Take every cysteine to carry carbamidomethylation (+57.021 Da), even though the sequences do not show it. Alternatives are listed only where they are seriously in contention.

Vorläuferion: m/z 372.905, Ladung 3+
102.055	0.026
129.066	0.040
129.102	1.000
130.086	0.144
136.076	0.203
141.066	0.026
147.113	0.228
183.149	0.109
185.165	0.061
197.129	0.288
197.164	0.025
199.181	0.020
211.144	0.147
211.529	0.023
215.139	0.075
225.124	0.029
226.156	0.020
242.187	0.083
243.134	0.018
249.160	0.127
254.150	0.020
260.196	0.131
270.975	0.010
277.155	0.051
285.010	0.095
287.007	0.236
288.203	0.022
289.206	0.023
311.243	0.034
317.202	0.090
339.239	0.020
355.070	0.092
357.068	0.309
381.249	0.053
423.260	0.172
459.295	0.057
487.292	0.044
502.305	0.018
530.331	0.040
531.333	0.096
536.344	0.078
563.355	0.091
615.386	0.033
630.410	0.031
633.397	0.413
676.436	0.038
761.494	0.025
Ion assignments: 147.113 = y1, 260.196 = y2, 423.260 = y3, 536.344 = y4, 633.397 = y5, 317.202 = y5++, 761.494 = y6, 381.249 = y6++, 243.134 = b2, 129.102 = y1-H2O, 130.086 = y1-NH3, 242.187 = y2-H2O, 225.124 = b2-H2O, 563.355 = b5-H2O, 676.436 = b6-H2O, 102.055 = a1, 215.139 = a2, 339.239 = LKP internal, 487.292 = PLYI internal, 502.305 = KPLY internal, 136.076 = imm. Y
Suggested sequence: ELLKPLYIK - almost certain
Modified residues: none; Formula: C55H93N11O13; Share of listed intensity explained: 59%; Bond coverage: 7 of 8; Protein match: Nicotinate phosphoribosyltransferase (CD630_35430, Q181E1); Position in protein: 409-417; Species: Clostridioides difficile; Residues whose order the peaks leave open: E1-L2

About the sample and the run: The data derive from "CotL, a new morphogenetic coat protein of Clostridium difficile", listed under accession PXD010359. Sampled organism(s): Clostridioides difficile 630. Sample conditions: strain: 630; material: spores; extract: total spore proteins, urea 8 M. Peptides were generated by digestion with trypsin. For these measurements the instrument was Q Exactive HF and fragmentation was done by HCD.